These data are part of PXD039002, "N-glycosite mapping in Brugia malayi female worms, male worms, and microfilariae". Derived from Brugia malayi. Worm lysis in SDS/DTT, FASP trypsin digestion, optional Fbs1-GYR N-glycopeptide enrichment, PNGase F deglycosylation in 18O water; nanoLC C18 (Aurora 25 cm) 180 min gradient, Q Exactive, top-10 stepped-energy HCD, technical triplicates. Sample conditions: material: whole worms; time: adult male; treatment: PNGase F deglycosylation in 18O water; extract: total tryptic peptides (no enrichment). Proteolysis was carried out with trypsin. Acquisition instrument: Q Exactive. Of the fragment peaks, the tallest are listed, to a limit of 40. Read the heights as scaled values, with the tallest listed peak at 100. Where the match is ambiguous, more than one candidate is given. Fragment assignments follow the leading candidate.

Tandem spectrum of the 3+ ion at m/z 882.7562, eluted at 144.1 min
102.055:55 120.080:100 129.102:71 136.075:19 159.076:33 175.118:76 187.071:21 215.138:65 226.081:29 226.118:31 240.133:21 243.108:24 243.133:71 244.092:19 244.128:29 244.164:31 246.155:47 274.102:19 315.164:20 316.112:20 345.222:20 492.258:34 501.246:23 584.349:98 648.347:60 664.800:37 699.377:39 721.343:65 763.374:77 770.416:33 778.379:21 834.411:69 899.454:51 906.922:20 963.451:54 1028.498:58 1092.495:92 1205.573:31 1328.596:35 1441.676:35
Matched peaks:
175.118 y1 +R
246.155 y2 +A
345.222 y3 +V
492.258 y4 +M(+15.99)
648.347 y6 +GV
763.374 y7 +D
834.411 y8 +A
963.451 y9 +E
1092.495 y10 +E
1205.573 y11 +I
243.133 b2 +IE
1328.596 b12
664.800 b12^2
1441.676 b13 +I
721.343 b13^2
906.922 b16^2 +IEE
584.349 y6-CH4SO
699.377 y7-CH4SO
770.416 y8-CH4SO
899.454 y9-CH4SO
1028.498 y10-CH4SO
215.138 a2
159.076 EG-CO internal
187.071 EG internal
226.081 EN-H2O internal
243.108 NQ internal
244.092 EN internal
244.128 DK internal
315.164 DKA internal
316.112 ADE internal
102.055 imm E
Sequence: IENQEGVDKADEIIEEADGVM(+15.99)VAR
Estimated probability: 0.99
Modifications: oxidation on M21 | Molecular formula: C109H180N30O44S | Matched intensity: 81% | Cleavages seen: 12 of 23 | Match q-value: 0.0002 | Protein: Pyruvate kinase (Bma-pyk-1, A0A0K0JAY7) | Residues: 296-319 | Taxon: Brugia malayi | Precursor neutral mass: 2645.247 Da